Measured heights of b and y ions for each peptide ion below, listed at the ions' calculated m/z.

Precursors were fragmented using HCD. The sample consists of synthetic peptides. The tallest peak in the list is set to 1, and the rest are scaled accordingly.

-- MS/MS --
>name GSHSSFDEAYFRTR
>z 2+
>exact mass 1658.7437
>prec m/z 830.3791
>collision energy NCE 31
m/z (Th)	RA	Annotation
175.119	0.27	y1
276.167	0.17	y2
282.120	0.45	b3
369.152	0.30	b4
432.268	0.05	y3
456.184	0.11	b5
471.743	0.23	y7++
579.336	0.07	y4
602.791	0.03	y9++
603.252	0.12	b6
646.307	0.08	y10++
689.823	0.19	y11++
718.279	0.88	b7
742.399	0.08	y5
743.323	0.03	b13++
758.352	0.46	y12++
801.868	0.13	y13++
847.322	0.21	b8
918.359	0.08	b9
942.479	1.00	y7
1057.506	0.14	y8
1081.422	0.07	b10
1204.575	0.11	y9
1228.491	0.03	b11
1291.607	0.14	y10
1378.639	0.11	y11
1384.592	0.05	b12
1485.639	0.07	b13

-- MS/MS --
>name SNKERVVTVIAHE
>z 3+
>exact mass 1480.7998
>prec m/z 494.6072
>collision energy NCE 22
m/z (Th)	RA	Annotation
148.060	1.00	y1
202.082	0.26	b2
285.119	0.16	y2
308.164	0.08	b5++
356.156	0.09	y3
357.698	0.16	b6++
407.233	0.65	b7++
457.756	0.29	b8++
469.241	0.38	y4
507.291	0.30	b9++
512.301	0.13	y9++
563.833	0.12	b10++
568.309	0.20	y5
576.822	0.53	y10++
599.351	0.43	b11++
640.870	0.90	y11++
667.881	0.38	b12++
669.357	0.66	y6
768.425	0.08	y7

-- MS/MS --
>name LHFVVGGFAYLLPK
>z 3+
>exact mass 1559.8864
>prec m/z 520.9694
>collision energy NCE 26
m/z (Th)	RA	Annotation
147.113	0.06	y1
244.166	0.83	y2
251.150	0.12	b2
317.202	0.14	y5++
327.192	0.01	b6++
352.721	0.10	y6++
355.703	0.05	b7++
357.250	0.31	y3
398.219	0.20	b3
426.255	0.08	y7++
429.237	0.07	b8++
454.766	0.01	y8++
464.756	0.05	b9++
470.334	0.43	y4
483.276	0.02	y9++
497.287	0.31	b4
546.287	0.05	b10++
596.355	0.19	b5
602.829	0.02	b11++
633.397	1.00	y5
653.377	0.12	b6
704.434	0.97	y6
710.398	0.93	b7
851.503	0.11	y7
857.467	0.56	b8
908.524	0.06	y8
928.504	0.29	b9
965.545	0.15	y9
1064.614	0.03	y10
1091.567	0.10	b10
1204.651	0.04	b11

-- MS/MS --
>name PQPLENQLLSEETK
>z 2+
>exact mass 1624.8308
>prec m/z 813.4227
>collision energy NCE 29
m/z (Th)	RA	Annotation
147.113	0.13	y1
226.119	0.87	b2
248.160	0.09	y2
436.255	0.05	b4
506.246	0.05	y4
593.278	0.12	y5
700.867	0.84	y12++
706.362	0.07	y6
764.896	0.07	y13++
807.400	0.18	b7
819.446	0.07	y7
947.504	0.08	y8
1033.568	0.06	b9
1061.547	0.13	y9
1190.590	0.14	y10
1303.674	0.06	y11
1400.727	1.00	y12

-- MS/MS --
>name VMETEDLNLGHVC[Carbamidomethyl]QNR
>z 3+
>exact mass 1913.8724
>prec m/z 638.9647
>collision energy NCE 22
m/z (Th)	RA	Annotation
231.116	0.16	b2
360.159	0.05	b3
407.193	0.01	y6++
435.704	0.02	y7++
461.206	0.01	b4
492.246	0.01	y8++
549.267	0.04	y9++
577.251	0.02	y4
590.249	0.01	b5
605.809	0.05	y10++
620.287	0.03	b11++
663.323	0.08	y11++
676.320	0.01	y5
727.844	0.13	y12++
778.368	0.38	y13++
813.378	0.01	y6
842.889	1.00	y14++
870.400	0.02	y7
908.409	0.21	y15++
983.484	0.01	y8
1097.527	0.03	y9

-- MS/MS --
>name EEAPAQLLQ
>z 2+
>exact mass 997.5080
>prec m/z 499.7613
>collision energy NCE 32
m/z (Th)	RA	Annotation
147.076	1.00	y1
259.092	0.08	b2
260.160	0.26	y2
330.130	0.04	b3
373.245	0.02	y3
427.182	0.01	b4
498.219	0.05	b5
501.303	0.01	y4
626.278	0.21	b6
669.393	0.05	y6
739.362	0.19	b7
852.446	0.02	b8

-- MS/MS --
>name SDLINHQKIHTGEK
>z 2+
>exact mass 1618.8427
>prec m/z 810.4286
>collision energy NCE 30
m/z (Th)	RA	Annotation
147.113	0.12	y1
203.066	0.10	b2
276.155	0.07	y2
316.150	1.00	b3
333.177	0.43	y3
429.234	0.19	b4
434.225	0.76	y4
539.294	0.25	y9++
543.277	0.06	b5
571.283	0.75	y5
593.820	0.12	b10++
596.315	0.45	y10++
644.344	0.21	b11++
652.857	0.29	y11++
672.855	0.06	b12++
680.336	0.28	b6
684.367	0.27	y6
709.399	0.85	y12++
737.376	0.59	b13++
808.395	0.25	b7
812.462	0.37	y7
936.490	0.22	b8
940.521	0.37	y8
1049.574	0.23	b9
1077.580	0.46	y9
1186.633	0.19	b10
1191.623	0.58	y10
1287.680	0.10	b11
1304.707	0.08	y11

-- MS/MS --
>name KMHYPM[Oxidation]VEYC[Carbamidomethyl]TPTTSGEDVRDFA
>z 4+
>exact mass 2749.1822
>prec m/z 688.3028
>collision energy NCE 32
m/z (Th)	RA	Annotation
199.104	0.28	b3++
237.123	0.07	y2
260.143	0.03	b2
397.202	0.12	b3
402.680	0.41	b6++
452.214	0.40	b7++
498.225	0.04	y9++
508.251	0.36	y4
516.736	0.73	b8++
548.749	0.03	y10++
552.240	0.05	b13+++
560.265	0.20	b4
598.267	0.52	b9++
599.273	0.18	y11++
607.320	1.00	y5
647.799	0.14	y12++
657.318	0.05	b5
678.283	0.30	b10++
715.297	0.08	b18+++
722.347	0.74	y6
728.807	0.54	b11++
804.353	0.13	b6
827.857	0.07	b13++
851.389	0.30	y7
903.422	0.12	b7
908.411	0.82	y8
995.443	0.57	y9
1032.464	0.12	b8
1096.491	0.30	y10
1195.527	0.05	b9
1197.538	0.07	y11
1294.591	0.07	y12

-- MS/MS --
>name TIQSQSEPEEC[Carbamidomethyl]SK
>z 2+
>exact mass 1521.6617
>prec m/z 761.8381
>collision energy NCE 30
m/z (Th)	RA	Annotation
147.113	0.04	y1
215.139	0.26	b2
234.145	0.06	y2
343.198	0.27	b3
394.175	0.14	y3
430.230	0.06	b4
523.218	0.08	y4
547.227	0.03	y9++
558.288	0.05	b5
645.320	0.04	b6
652.261	0.03	y5
654.772	0.26	y11++
711.314	0.03	y12++
749.313	1.00	y6
774.363	0.04	b7
878.356	0.16	y7
965.388	0.51	y8
1093.447	0.16	y9
1180.479	0.56	y10
1308.537	0.19	y11

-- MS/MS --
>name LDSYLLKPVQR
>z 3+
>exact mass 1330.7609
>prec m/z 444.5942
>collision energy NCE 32
m/z (Th)	RA	Annotation
175.119	0.20	y1
229.118	0.18	b2
250.153	0.07	y4++
303.178	0.03	y2
314.200	0.06	y5++
316.150	0.02	b3
370.742	0.03	y6++
402.246	0.04	y3
427.285	0.19	y7++
479.214	0.18	b4
499.299	1.00	y4
508.816	0.13	y8++
552.332	0.44	y9++
592.298	0.04	b5
609.846	0.72	y10++
627.394	0.45	y5
740.478	0.45	y6
853.562	0.15	y7
1016.625	0.01	y8

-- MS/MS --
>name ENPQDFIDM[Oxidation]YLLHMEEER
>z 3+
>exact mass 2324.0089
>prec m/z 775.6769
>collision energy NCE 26
m/z (Th)	RA	Annotation
175.119	0.09	y1
244.093	0.27	b2
304.162	0.11	y2
341.146	0.31	b3
415.677	0.05	y6++
433.204	0.03	y3
610.292	0.03	y9++
683.810	0.14	y10++
693.287	0.09	y5
741.324	0.43	y11++
797.866	0.41	y12++
830.346	0.11	y6
871.400	0.58	y13++
928.913	0.67	y14++
943.430	0.12	y7
992.943	0.19	y15++
1041.469	1.00	y16++

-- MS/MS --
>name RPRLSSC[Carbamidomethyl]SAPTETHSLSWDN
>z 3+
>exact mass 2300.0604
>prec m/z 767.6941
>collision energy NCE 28
m/z (Th)	RA	Annotation
133.061	0.25	y1
248.088	0.27	y2
429.224	0.08	b7++
434.167	0.21	y3
472.740	0.16	b8++
508.259	0.52	b9++
521.199	0.17	y4
607.309	0.20	b11++
634.283	0.10	y5
671.830	0.80	b12++
721.315	0.07	y6
722.354	1.00	b13++
790.884	0.67	b14++
834.400	0.49	b15++
858.374	0.12	y7
890.942	0.50	b16++
934.458	0.30	b17++
959.422	0.09	y8
1015.510	0.07	b9
1024.461	0.07	y18++
1027.497	0.12	b18++
1085.011	0.18	b19++
1286.565	0.12	y11